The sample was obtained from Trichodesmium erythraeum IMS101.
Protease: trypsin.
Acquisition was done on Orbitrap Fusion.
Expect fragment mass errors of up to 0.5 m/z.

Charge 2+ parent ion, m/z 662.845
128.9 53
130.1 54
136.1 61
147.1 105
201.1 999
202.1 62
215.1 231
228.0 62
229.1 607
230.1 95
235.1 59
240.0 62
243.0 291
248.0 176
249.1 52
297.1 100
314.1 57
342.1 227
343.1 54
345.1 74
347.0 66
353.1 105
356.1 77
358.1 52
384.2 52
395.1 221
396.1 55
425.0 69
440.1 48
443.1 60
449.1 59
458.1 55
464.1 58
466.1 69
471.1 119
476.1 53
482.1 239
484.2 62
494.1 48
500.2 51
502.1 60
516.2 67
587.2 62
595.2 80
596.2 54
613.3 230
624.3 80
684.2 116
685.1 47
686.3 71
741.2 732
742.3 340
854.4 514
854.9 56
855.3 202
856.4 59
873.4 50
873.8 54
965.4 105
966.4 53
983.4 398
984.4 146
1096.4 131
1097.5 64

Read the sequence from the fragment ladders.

With m/z 662.845 and charge 2+, the precursor has a neutral mass of 1323.675 Da.

Take water plus a proton (19.018) as the start and read the y series from the C-terminus:
y1 147.1: +128.1 = K/Q
y2 248.0: +100.9 = T
y3 395.1: +147.1 = F
y4 482.1: +87.0 = S
y5 613.3: +131.2 = M
y6 684.2: +70.9 = A
y7 741.2: +57.0 = G
y8 854.4: +113.2 = L/I
y9 983.4: +129.0 = E
y10 1096.4: +113.0 = L/I
Taking the last y ion from MH+ leaves 228.3 = a gap that may be D + L/I, or E + V, or M + P, or N + N (this step gives no order)

b ions in order from the N-terminus, measured from a proton (1.007):
b2 229.1: +228.1 = a gap that may be D + L/I, or E + V, or M + P, or N + N (this step gives no order)
b3 342.1: +113.0 = L/I
b4 471.1: +129.0 = E

Together the steps give (228.1 Da)LELGAMSFT(K/Q), with each open stretch written as its mass. Leu and Ile weigh the same, so both are written L.

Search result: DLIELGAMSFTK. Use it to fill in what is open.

228.1: DL, 228.111 by calculation
Total: 1323.674 Da calculated, 1323.675 Da from the precursor.

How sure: confident
Annotation: y1 (147.1), y2 (248.0), y3 (395.1), y4 (482.1), y5 (613.3), y6 (684.2), y7 (741.2), y8 (854.4), y9 (983.4), y10 (1096.4), b2 (229.1), b3 (342.1), b4 (471.1), y1-H2O (128.9), y4-H2O (464.1), y5-H2O (595.2), y9-H2O (965.4), a2 (201.1), a3 (314.1), a4 (443.1), y3 isotope (396.1), y6 isotope (685.1), y7 isotope (742.3), y9 isotope (984.4), y10 isotope (1097.5)